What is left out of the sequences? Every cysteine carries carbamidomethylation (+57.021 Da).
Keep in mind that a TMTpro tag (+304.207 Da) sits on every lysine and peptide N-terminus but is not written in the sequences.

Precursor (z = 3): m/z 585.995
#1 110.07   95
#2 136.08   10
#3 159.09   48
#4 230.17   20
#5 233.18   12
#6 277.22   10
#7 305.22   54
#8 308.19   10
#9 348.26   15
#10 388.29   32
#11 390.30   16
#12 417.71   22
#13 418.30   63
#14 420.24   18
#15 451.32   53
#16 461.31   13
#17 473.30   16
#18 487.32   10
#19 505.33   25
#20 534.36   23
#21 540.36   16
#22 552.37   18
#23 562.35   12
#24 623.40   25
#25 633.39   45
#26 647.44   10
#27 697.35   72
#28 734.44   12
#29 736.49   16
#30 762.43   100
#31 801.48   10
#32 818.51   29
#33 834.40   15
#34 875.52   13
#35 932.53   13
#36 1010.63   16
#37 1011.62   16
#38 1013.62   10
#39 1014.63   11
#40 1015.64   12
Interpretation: DYNHWLATK
How sure: confident, 99%
Alternatives: none close
Modifications: only the fixed ones; Chemical formula: C69[13C]14H124N16[15N]4O21; Intensity explained: 45%; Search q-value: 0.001; Source protein: Carbamoyl-phosphate synthase [ammonia], mitochondrial (CPS1, P31327); Position in protein: 139-147; Observed mass: 1754.963 Da
Ions assigned:
#1 110.07   95 imm. H
#2 136.08   10 imm. Y
#3 159.09   48 imm. W
#4 230.17   20 n/a
#5 233.18   12 n/a
#6 277.22   10 n/a
#7 305.22   54 whole tag
#8 308.19   10 n/a
#9 348.26   15 n/a
#10 388.29   32 n/a
#11 390.30   16 n/a
#12 417.71   22 b4 2+
#13 418.30   63 n/a
#14 420.24   18 b1
#15 451.32   53 y1
#16 461.31   13 n/a
#17 473.30   16 n/a
#18 487.32   10 n/a
#19 505.33   25 n/a
#20 534.36   23 y2-H2O
#21 540.36   16 n/a
#22 552.37   18 y2
#23 562.35   12 n/a
#24 623.40   25 y3
#25 633.39   45 n/a
#26 647.44   10 n/a
#27 697.35   72 b3
#28 734.44   12 n/a
#29 736.49   16 y4
#30 762.43   100 n/a
#31 801.48   10 n/a
#32 818.51   29 n/a
#33 834.40   15 b4
#34 875.52   13 n/a
#35 932.53   13 n/a
#36 1010.63   16 n/a
#37 1011.62   16 n/a
#38 1013.62   10 n/a
#39 1014.63   11 n/a
#40 1015.64   12 n/a

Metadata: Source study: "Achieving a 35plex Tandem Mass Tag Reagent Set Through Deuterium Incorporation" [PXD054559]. In terms of species, the sample is from Homo sapiens. Sample conditions: material: cells. Protease used: trypsin. Fragmentation method: HCD.